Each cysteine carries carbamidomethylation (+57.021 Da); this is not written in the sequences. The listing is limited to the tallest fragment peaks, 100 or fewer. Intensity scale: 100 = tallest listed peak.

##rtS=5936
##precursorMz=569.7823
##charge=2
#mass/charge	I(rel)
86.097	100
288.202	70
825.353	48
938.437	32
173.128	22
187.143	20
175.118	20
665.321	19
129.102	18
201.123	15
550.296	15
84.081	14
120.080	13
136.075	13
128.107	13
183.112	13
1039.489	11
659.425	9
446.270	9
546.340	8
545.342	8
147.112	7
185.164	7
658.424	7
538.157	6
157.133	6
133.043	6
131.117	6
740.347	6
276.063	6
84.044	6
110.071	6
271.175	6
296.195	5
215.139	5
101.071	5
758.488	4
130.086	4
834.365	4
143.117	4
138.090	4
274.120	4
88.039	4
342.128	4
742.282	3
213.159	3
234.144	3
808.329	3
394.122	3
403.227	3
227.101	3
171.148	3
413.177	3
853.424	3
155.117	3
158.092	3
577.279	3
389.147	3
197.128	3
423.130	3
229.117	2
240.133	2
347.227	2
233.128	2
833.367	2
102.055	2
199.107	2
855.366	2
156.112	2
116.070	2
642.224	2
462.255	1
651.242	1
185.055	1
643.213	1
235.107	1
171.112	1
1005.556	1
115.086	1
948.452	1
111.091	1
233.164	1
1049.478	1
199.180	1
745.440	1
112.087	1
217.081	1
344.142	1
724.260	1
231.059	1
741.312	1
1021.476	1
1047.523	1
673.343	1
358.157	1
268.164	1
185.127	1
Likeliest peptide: VTLCDFDIR, 98%
Elemental formula: C49H79N13O16S | Monoisotopic mass: 1137.5488 Da | Intensity explained: 65% | Bond coverage: 8 of 8 | Measured neutral mass: 1137.550 Da
Marked peaks: 86.097 is immonium L/I | 88.039 is immonium D | 112.087 is immonium R-NH3 | 120.080 is immonium F | 133.043 is immonium C(cam) | 158.092 is y1-NH3 | 173.128 is a2 | 175.118 is y1 | 183.112 is b2-H2O | 187.143 is int(TL-CO) | 197.128 is int(TL-H2O) | 201.123 is b2 | 215.139 is int(TL) | 229.117 is int(DI) | 271.175 is y2-NH3 | 274.120 is int(LC) | 276.063 is int(CD) | 288.202 is y2 | 296.195 is b3-H2O | 389.147 is int(LCD) | 403.227 is y3 | 413.177 is y6++ | 423.130 is int(CDF) | 538.157 is int(CDFD) | 550.296 is y4 | 665.321 is y5 | 808.329 is y6-NH3 | 825.353 is y6 | 938.437 is y7 | 1021.476 is y8-H2O | 1039.489 is y8

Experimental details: Source species: Mytilus edulis. Conditions of this sample: material: digestive gland mitochondria; extract: phosphoprotein enrichment; treatment: normoxic control. The proteins had been digested by trypsin. Instrument of acquisition: Q Exactive.